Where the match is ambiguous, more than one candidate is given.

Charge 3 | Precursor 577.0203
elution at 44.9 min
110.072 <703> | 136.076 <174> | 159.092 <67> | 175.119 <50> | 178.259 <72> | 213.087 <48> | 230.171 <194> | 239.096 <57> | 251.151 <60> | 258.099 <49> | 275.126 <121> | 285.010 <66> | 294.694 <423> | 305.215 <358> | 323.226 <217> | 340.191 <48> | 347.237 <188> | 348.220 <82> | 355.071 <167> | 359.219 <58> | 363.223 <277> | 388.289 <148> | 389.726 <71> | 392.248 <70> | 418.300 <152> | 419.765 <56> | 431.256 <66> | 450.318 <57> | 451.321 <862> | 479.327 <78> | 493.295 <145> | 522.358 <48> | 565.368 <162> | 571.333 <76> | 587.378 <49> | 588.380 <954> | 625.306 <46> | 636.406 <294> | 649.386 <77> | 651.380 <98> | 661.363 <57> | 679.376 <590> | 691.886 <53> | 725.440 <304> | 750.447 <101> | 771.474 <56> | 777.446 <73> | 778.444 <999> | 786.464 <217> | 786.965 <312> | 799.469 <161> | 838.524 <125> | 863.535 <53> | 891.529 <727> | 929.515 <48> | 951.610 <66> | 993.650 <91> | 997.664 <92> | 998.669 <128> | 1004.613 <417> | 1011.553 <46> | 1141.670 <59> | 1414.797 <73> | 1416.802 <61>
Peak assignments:
110.072 → H immonium
159.092 → W immonium
251.151 → internal LH
275.126 → internal HH
294.694 → y2++
305.215 → tag ion
363.223 → y3++
392.248 → b1
419.765 → y4++
451.321 → y1
493.295 → b2
588.380 → y2
651.380 → a3
661.363 → b3-H2O
679.376 → b3
725.440 → y3
750.447 → a4
778.444 → b4
838.524 → y4
863.535 → a5
891.529 → b5
951.610 → y5
1004.613 → b6
1141.670 → b7
First choice: (tmtpro)-STWVILHHK(tmtpro)
Confidence in the match: 0.99
Modified residues: a TMTpro tag on the N-terminus and a TMTpro tag on K9
Chemical formula: C69[13C]14H131N17[15N]4O18
Calculated mass: 1728.0332 Da
Precursor error: +3.4 ppm
Share of listed intensity explained: 65%
Backbone bonds with an ion: 8 of 8
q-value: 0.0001
Protein match: Cytochrome b5 (Cyb5a, P56395)
Position in protein: 25-33
Neutral mass: 1728.039 Da
Order not fixed by the main ion series: none

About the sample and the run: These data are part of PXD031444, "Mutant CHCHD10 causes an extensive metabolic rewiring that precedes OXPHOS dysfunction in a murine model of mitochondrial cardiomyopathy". Sample source (organism): Mus musculus. Experimental condition: material: heart. Proteins were digested with trypsin. The fragmentation method was HCD, and the measurements were made on Orbitrap Fusion Lumos.